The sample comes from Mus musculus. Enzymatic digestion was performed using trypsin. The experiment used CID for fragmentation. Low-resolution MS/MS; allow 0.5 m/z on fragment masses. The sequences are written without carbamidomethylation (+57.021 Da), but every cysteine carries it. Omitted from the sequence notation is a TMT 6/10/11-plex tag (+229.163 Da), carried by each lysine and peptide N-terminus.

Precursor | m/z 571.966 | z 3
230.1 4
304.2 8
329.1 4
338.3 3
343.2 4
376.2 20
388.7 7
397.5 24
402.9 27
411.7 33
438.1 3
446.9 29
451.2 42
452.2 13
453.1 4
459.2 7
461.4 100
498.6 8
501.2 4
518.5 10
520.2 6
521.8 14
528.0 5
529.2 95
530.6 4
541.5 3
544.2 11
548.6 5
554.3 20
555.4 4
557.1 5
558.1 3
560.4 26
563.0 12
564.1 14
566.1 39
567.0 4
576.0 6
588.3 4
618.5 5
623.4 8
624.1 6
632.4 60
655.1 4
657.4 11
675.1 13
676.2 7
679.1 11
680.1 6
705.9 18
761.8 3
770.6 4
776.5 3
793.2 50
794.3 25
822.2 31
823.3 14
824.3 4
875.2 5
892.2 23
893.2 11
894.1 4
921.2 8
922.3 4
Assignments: y(3) +FER 451.2, y(4) +I 564.1, y(5) +D 679.1, y(6) +N 793.2, y(6)(2+) 397.5, y(7) +V 892.2, y(7)(2+) 446.9, y(8)(2+) +F 520.2, b(4) 675.1, b(5) +F 822.2, b(5)(2+) 411.7, b(6) +V 921.2, b(6)(2+) 461.4, b(7)(2+) +N 518.5, b(9)(2+) +DI 632.4, b(10)(2+) +F 705.9, y(7)-17 875.2, precursor-18(3+) 566.1, y(3) 13C 452.2, b(4) 13C 676.2, y(5) 13C 680.1, y(6) 13C 794.3, b(5) 13C 823.3, y(7) 13C 893.2, b(6) 13C 922.3
Putative IDs:
1. IMNSFVNDIFER [99%]
Molecular formula: C74[13C]4H121N18[15N]O22S; Calculated mass: 1712.8759 Da; Bonds covered: 7 of 11; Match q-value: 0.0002; Precursor neutral mass: 1712.876 Da; Termini: one end was not made by the enzyme